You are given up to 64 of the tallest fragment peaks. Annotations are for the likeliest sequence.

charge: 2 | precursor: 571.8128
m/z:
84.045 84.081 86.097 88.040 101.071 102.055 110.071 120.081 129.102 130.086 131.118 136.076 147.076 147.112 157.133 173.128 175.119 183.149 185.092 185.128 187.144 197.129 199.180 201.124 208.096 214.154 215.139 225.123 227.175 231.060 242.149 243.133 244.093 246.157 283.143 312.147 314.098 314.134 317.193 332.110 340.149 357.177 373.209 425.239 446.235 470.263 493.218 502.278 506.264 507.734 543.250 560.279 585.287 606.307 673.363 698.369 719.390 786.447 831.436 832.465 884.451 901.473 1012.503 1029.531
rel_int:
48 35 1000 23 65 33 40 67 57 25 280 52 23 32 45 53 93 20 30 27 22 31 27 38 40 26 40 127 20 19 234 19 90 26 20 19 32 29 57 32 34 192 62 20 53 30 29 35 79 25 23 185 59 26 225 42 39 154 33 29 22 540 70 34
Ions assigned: 84.045 imm E-H2O | 86.097 imm L/I | 88.040 imm D | 101.071 imm Q | 102.055 imm E | 175.119 y1 | 199.180 internal LL-CO | 214.154 a2 | 225.123 b2-NH3 | 227.175 internal LL | 242.149 b2 | 244.093 internal QD | 246.157 y2 | 317.193 y3 | 340.149 b3-NH3 | 357.177 b3 | 446.235 y4 | 470.263 b4 | 506.264 y9-H2O²⁺ | 543.250 y5-NH3 | 560.279 y5 | 673.363 y6 | 786.447 y7 | 884.451 y8-NH3 | 901.473 y8 | 1012.503 y9-NH3 | 1029.531 y9
Top candidate: LQDLLNEAAR
Confidence: secure, 99%
Formula: C48H83N15O17
Monoisotopic mass: 1141.6091 Da
Error: +1.7 ppm
Bonds covered: 9 of 9
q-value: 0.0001
Protein: Axoneme-associated protein GASP-180 (GL50803_0016745, A8BBT5)
Taxon: Giardia intestinalis
Order not shown by the fragments: none

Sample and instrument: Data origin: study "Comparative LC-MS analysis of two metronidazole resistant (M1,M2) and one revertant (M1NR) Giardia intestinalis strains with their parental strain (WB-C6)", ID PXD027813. The biological source of the sample is Giardia lamblia ATCC 50803. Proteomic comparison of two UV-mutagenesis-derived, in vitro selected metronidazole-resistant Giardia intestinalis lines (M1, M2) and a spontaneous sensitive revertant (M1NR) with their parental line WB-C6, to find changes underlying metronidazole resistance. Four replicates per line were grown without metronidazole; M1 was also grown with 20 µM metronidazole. Sample details: material: trophozoite cells; medium: TYI-S-33; strain: WB-C6; genotype: parental, metronidazole sensitive. enzyme=trypsin. Fragmentation was carried out by HCD, with Q Exactive Plus as the instrument.